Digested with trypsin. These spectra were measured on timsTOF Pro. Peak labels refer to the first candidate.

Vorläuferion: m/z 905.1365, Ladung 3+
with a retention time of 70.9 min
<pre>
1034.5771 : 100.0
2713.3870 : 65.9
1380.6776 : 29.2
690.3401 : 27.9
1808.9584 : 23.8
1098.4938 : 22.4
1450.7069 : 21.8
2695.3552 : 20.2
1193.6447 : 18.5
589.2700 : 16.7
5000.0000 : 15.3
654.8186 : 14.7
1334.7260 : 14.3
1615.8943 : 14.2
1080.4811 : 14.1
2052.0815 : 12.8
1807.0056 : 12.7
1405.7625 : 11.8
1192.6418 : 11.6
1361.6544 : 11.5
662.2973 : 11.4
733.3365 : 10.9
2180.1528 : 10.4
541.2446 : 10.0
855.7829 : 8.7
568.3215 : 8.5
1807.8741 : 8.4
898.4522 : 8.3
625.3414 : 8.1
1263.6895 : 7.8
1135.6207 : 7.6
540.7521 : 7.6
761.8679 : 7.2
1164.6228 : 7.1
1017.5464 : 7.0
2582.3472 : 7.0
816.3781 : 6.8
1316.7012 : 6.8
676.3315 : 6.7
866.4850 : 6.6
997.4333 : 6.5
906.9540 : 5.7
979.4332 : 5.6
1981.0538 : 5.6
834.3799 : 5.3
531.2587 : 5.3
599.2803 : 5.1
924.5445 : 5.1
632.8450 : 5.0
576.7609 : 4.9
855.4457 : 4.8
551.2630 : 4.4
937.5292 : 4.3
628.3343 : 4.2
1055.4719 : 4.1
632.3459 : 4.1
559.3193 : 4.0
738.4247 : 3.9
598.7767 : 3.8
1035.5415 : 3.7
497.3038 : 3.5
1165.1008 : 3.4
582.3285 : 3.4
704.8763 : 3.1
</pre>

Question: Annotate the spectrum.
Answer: y5 = 625.3414 | y6 = 738.4247 | y7 = 866.4850 | y8 = 937.5292 | y9 = 1034.5771 | y10 = 1135.6207 | y10^2 = 568.3215 | y11 = 1192.6418 | y12 = 1263.6895 | y12^2 = 632.3459 | y13 = 1334.7260 | y14 = 1405.7625 | y16 = 1615.8943 | y19 = 1981.0538 | y20 = 2052.0815 | y21 = 2180.1528 | y25 = 2582.3472 | b6 = 662.2973 | b7 = 733.3365 | b8 = 834.3799 | b9 = 997.4333 | b10 = 1098.4938 | b14 = 1450.7069 | y9-NH3 = 1017.5464 | y10-H2O^2 = 559.3193 | y13-H2O = 1316.7012 | b8-H2O = 816.3781 | b9-H2O = 979.4332 | b10-H2O = 1080.4811 | b13-H2O = 1361.6544 | p = 2713.3870 | int PASFQ = 531.2587 | y12^2 isotope = 632.8450

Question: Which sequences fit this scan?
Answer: MPASFQATYTPIAAAGTPAQIEHLAR [0.99]

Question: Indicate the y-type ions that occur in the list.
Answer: y5, y6, y7, y8, y9, y10, y11, y12, y13, y14, y16, y19, y20, y21 and y25.

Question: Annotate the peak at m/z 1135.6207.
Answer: Identity of m/z 1135.6207: y10 - the last 10 residues (TPAQIEHLAR), charge 1+.

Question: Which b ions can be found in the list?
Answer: b6, b7, b8, b9, b10 and b14.